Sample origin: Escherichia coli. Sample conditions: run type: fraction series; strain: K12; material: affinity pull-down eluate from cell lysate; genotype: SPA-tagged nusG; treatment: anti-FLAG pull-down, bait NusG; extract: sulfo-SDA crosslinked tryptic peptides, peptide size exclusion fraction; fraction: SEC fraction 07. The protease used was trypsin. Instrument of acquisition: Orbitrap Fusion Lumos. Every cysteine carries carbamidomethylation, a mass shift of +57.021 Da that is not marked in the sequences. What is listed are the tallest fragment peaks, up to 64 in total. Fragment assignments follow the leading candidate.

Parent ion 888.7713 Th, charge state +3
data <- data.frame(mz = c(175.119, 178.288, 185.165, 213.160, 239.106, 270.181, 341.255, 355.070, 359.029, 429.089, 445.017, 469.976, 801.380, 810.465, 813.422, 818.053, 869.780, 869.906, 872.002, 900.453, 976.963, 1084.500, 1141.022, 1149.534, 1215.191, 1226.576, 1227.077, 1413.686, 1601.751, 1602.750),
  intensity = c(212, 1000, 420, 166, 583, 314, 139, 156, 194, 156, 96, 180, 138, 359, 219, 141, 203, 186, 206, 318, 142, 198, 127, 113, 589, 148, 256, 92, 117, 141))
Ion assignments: 175.119 is y1, 813.422 is y7, 900.453 is y8, 1413.686 is y13, 1601.751 is y15, 801.380 is y15++, 869.906 is y16++, 1084.500 is y20++, 1226.576 is y23++, 818.053 is y23+++, 213.160 is b2, 270.181 is b3, 185.165 is a2, 1227.077 is y23++ iso1, 1602.750 is y15 iso1
Top candidate: VIGVQSENVHGMAASFHSGEITTHR
Confidence: 90%
Chemical formula: C113H178N36O37S
Monoisotopic mass: 2663.2874 Da
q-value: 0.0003
Source protein: L-threonine dehydratase catabolic TdcB (tdcB, P0AGF8)
Location: 205-229
Precursor neutral mass: 2663.292 Da
Order taken from the database: V1-I2, V4-Q5, S6-V9, G11-M12, A13-H17, G19-H24